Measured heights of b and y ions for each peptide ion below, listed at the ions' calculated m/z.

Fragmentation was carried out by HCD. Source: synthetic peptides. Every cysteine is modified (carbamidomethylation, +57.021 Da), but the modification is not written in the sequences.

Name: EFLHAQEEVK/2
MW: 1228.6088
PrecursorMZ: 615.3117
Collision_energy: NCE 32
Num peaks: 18
147.113 59 y1
246.181 61 y2
277.118 46 b2
375.224 5 y3
420.714 81 y7++
477.256 36 y8++
504.266 13 y4
527.261 20 b4
550.790 16 y9++
598.298 16 b5
632.325 24 y5
703.362 100 y6
726.357 10 b6
840.421 83 y7
855.400 20 b7
953.505 27 y8
984.442 43 b8
1083.510 10 b9

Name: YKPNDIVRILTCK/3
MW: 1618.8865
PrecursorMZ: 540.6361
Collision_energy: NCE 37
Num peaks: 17
147.113 14 y1
292.166 13 b2
307.143 27 y2
408.191 18 y3
501.810 7 y8++
521.275 5 y4
559.324 5 y9++
616.345 20 y10++
634.359 4 y5
664.871 100 y11++
728.919 2 y12++
790.460 7 y6
889.529 15 y7
1002.613 9 y8
1099.626 2 b9
1117.640 16 y9
1231.683 16 y10

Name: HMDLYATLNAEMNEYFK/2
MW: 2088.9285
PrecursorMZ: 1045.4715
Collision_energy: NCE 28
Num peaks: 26
147.113 15 y1
269.107 100 b2
294.181 23 y2
384.134 44 b3
457.245 20 y3
497.218 60 b4
586.287 12 y4
660.281 63 b5
700.330 20 y5
731.318 46 b6
817.353 20 b14++
831.371 23 y6
832.366 31 b7
945.450 30 b8
960.413 17 y7
1031.450 26 y8
1059.493 20 b9
1130.530 16 b10
1145.493 46 y9
1258.577 34 y10
1259.573 29 b11
1359.625 40 y11
1430.662 53 y12
1593.725 24 y13
1633.698 5 b14
1821.836 11 y15

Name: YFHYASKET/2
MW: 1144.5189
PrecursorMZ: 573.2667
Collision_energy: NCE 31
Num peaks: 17
120.066 36 y1
249.108 5 y2
311.139 10 b2
349.671 13 y6++
418.201 100 y7++
448.198 55 b3
464.235 14 y4
491.735 24 y8++
513.738 37 b8++
535.272 19 y5
611.261 11 b4
682.298 17 b5
698.336 49 y6
769.330 16 b6
835.394 27 y7
897.425 15 b7
1026.468 7 b8

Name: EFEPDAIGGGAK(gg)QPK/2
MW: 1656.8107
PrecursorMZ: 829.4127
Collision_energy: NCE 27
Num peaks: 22
147.113 1 y1
244.166 15 y2
277.118 10 b2
372.224 5 y3
406.161 6 b3
520.796 1 y10++
614.362 4 y4
626.836 92 y12++
685.399 2 y5
689.278 11 b6
691.357 8 y13++
742.421 5 y6
799.442 16 y7
802.362 10 b7
856.464 100 y8
859.383 2 b8
969.548 28 y9
1040.585 10 y10
1155.612 6 y11
1252.664 41 y12
1381.707 3 y13
1414.660 4 b13

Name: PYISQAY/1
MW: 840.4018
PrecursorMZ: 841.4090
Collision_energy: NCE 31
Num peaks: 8
182.081 7 y1
253.118 5 y2
261.123 100 b2
374.207 33 b3
461.239 15 b4
468.209 5 y4
589.298 7 b5
660.335 7 b6

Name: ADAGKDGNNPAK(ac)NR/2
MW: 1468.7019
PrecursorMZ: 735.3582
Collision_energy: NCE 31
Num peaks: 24
175.119 9 y1
187.071 8 b2
258.108 6 b3
289.162 17 y2
315.130 7 b4
443.225 7 b5
459.267 13 y3
530.305 7 y4
558.252 22 b6
578.297 22 y10++
606.808 28 y11++
615.273 3 b7
627.357 87 y5
642.326 100 y12++
699.840 9 y13++
729.316 8 b8
741.400 23 y6
843.359 15 b9
855.443 12 y7
912.465 60 y8
1011.449 2 b11
1027.492 93 y9
1155.587 7 y10
1212.608 9 y11

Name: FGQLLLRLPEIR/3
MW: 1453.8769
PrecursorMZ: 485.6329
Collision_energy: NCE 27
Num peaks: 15
175.119 2 y1
205.097 9 b2
257.653 1 y4++
288.203 14 y2
333.156 9 b3
392.245 3 y6++
414.758 2 b7++
446.240 2 b4
448.787 11 y7++
505.329 25 y8++
514.298 8 y4
561.872 44 y9++
625.901 42 y10++
627.382 2 y5
654.411 100 y11++

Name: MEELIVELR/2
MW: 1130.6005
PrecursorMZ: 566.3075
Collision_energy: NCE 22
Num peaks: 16
175.119 8 y1
261.090 83 b2
288.203 12 y2
390.133 56 b3
417.246 28 y3
436.266 3 y7++
500.787 6 y8++
503.217 47 b4
516.314 95 y4
616.301 26 b5
629.398 75 y5
715.370 5 b6
742.482 43 y6
844.412 4 b7
871.525 100 y7
1000.567 25 y8

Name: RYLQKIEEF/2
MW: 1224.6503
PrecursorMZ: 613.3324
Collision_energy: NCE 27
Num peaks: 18
166.086 36 y1
295.129 16 y2
320.172 5 b2
345.208 3 b5++
401.750 20 b6++
424.171 12 y3
433.256 19 b3
466.272 50 b7++
530.793 100 b8++
537.255 6 y4
561.314 71 b4
665.350 10 y5
689.409 52 b5
793.409 2 y6
802.493 69 b6
931.536 44 b7
1060.579 4 b8
1069.556 2 y8